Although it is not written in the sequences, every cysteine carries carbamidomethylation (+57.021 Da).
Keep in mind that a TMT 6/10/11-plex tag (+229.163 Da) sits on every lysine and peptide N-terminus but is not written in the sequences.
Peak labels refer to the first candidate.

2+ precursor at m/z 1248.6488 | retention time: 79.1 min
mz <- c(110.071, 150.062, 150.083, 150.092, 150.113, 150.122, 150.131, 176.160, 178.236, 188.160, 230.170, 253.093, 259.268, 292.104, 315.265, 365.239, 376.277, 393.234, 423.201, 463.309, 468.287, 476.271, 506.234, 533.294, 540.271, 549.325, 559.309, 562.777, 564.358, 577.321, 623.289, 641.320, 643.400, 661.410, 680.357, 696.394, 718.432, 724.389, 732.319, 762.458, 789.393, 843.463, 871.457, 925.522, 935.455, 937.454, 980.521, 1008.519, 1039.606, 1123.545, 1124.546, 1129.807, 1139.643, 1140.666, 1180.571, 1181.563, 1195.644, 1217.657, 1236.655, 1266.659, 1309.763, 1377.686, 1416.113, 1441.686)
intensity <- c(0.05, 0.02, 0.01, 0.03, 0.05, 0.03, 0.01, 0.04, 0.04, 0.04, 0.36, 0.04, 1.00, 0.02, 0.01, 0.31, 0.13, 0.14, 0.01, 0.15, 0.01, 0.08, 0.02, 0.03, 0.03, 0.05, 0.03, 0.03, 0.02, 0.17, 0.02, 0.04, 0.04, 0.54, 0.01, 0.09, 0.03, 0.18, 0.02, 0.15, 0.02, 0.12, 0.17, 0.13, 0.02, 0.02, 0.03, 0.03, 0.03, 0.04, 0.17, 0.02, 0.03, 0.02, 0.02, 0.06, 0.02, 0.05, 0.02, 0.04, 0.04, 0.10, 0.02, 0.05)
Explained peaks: immonium H = 110.071, whole tag = 230.170, a(1) = 365.239, y(1) = 376.277, b(1) = 393.234, internal HDGL = 423.201, y(2) = 463.309, b(2)-CH4SO = 476.271, b(2) = 540.271, y(3) = 564.358, b(3)-CH4SO = 577.321, b(3) = 641.320, y(4)-H2O = 643.400, y(4) = 661.410, b(4)-CH4SO = 724.389, y(5) = 762.458, b(5)-CH4SO = 871.457, y(6) = 925.522, b(5) = 935.455, b(6)-CH4SO = 1008.519, b(7)-CH4SO = 1123.545, b(8)-CH4SO = 1180.571, y(10) = 1309.763
Interpretation: YM[Oxidation]TFFHDGLTIYTPTSK, 0.99
Theoretical neutral mass: 2495.2812 Da
Error: +0.7 ppm
Explained intensity: 53%
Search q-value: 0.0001
Measured neutral mass: 2495.283 Da
Residues the ladder does not order: H6-D7, G8-I11

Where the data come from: Taxon: Bacillus subtilis PY79. Experimental condition: strain: PY79; material: mature spores; extract: high pH reversed-phase peptide fraction; fraction: 6. Proteolysis: trypsin. Instrument used: Orbitrap Fusion.